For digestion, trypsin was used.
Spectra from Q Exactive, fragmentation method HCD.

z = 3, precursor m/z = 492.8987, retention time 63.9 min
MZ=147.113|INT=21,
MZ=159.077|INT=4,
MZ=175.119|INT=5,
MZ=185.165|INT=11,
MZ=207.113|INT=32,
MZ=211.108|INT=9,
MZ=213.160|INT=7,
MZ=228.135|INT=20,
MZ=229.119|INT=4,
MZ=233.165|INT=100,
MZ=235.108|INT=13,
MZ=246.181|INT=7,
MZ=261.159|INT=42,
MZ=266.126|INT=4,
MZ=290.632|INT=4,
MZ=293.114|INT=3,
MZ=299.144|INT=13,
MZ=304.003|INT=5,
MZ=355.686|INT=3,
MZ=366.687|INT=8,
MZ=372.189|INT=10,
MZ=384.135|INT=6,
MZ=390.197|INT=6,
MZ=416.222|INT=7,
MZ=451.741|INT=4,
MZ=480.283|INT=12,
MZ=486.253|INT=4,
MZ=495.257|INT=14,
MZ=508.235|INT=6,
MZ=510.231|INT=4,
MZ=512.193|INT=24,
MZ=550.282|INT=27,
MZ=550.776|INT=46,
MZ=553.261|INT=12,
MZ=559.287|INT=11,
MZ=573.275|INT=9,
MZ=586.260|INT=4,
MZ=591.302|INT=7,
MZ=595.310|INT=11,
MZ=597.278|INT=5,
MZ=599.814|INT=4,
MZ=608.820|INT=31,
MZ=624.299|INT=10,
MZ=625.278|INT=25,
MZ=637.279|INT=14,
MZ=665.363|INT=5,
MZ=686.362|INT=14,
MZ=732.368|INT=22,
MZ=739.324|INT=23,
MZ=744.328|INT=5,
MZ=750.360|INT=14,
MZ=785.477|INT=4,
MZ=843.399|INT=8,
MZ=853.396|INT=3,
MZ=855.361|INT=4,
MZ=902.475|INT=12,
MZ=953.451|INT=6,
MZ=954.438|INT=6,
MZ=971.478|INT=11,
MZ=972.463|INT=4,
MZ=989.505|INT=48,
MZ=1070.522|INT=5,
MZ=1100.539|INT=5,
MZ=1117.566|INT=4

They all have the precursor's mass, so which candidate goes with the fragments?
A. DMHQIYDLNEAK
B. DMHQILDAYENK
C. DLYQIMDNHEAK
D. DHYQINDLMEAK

Selected: B, DMHQILDAYENK. Matched b and y ions per candidate: 4 for A, 10 for B, 2 for C and 1 for D.

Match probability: 99%
Fragment assignments:
147.113: y1
261.159: y2
372.189: y3-H2O
384.135: b3
390.197: y3
512.193: b4
553.261: y4
597.278: a5
624.299: y5
625.278: b5
739.324: y6
853.396: b7
Likely co-fragmented peptide: FLVQSGIHDSFVK (3+), giving y2 246.181, y4 480.283, y5 595.310, y6 732.368, y8 902.475, y9 989.505, y10 1117.566